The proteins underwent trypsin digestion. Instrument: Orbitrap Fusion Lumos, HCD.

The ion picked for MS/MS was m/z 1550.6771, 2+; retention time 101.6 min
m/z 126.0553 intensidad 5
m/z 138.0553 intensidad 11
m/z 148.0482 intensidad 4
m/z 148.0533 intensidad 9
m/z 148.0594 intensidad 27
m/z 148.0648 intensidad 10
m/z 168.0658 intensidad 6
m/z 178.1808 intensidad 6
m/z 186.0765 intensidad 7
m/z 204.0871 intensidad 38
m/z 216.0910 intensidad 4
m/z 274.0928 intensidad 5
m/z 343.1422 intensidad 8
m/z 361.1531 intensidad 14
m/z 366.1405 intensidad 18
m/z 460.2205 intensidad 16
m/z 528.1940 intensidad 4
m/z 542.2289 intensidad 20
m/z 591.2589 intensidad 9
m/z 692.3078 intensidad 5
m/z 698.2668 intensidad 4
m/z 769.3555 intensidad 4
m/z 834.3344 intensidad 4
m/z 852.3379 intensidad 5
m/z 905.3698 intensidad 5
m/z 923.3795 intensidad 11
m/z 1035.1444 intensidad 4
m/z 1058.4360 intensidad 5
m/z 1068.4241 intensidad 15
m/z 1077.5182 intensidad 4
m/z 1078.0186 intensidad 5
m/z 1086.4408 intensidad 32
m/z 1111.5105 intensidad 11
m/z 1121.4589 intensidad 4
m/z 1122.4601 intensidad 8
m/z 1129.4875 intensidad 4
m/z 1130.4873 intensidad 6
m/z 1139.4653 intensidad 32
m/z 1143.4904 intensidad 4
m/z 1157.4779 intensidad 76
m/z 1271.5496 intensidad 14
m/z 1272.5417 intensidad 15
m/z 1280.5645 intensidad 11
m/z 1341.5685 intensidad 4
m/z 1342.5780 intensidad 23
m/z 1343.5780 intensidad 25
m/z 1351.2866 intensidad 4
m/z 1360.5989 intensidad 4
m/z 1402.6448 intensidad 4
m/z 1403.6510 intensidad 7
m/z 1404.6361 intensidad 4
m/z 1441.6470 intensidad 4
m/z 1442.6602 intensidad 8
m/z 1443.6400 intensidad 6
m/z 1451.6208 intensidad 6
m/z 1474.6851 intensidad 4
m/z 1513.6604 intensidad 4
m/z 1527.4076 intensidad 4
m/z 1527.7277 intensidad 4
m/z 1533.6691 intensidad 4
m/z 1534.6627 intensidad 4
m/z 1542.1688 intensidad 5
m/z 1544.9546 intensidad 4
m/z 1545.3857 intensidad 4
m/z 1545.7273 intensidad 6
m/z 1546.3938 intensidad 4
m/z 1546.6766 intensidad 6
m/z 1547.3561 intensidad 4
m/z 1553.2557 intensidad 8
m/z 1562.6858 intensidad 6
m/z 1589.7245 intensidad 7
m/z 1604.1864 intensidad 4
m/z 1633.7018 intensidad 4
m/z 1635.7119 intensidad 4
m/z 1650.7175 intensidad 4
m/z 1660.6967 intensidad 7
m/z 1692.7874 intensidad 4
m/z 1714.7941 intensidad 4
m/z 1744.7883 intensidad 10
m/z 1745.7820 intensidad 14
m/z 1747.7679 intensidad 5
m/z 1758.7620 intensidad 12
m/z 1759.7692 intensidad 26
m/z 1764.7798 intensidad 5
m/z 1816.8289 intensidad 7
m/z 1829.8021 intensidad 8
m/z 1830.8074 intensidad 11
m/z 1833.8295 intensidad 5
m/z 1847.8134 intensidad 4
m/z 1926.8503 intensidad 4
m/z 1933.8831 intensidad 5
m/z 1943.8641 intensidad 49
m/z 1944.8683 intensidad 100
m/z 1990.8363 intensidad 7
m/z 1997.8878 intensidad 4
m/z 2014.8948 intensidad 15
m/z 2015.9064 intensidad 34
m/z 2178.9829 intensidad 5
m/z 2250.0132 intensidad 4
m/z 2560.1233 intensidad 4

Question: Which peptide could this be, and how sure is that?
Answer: SSWVMTC[+57.0215]AYAPSGNFVAC[+57.0215]GGLDNIC[+57.0215]SIY
How sure: 0.99

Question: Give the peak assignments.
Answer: 343.1422 -> b3-H2O | 361.1531 -> b3 | 460.2205 -> b4 | 542.2289 -> y4 | 591.2589 -> b5 | 692.3078 -> b6 | 769.3555 -> y6 | 834.3344 -> b7-H2O | 852.3379 -> b7 | 905.3698 -> b8-H2O | 923.3795 -> b8 | 1068.4241 -> b9-H2O | 1086.4408 -> b9 | 1111.5105 -> y10 | 1129.4875 -> a10 | 1130.4873 -> a10 iso1 | 1139.4653 -> b10-H2O | 1157.4779 -> b10 | 1271.5496 -> y11 | 1272.5417 -> y11 iso1 | 1341.5685 -> b12 | 1342.5780 -> y12 | 1343.5780 -> y12 iso1 | 1441.6470 -> y13 | 1542.1688 -> precursor-NH3²⁺ | 1758.7620 -> b16 | 1759.7692 -> y16 | 1829.8021 -> b17 | 1830.8074 -> b17 iso1 | 1926.8503 -> y18-NH3 | 1943.8641 -> y18 | 1944.8683 -> y18 iso1 | 1997.8878 -> y19-NH3 | 2014.8948 -> y19 | 2015.9064 -> y19 iso1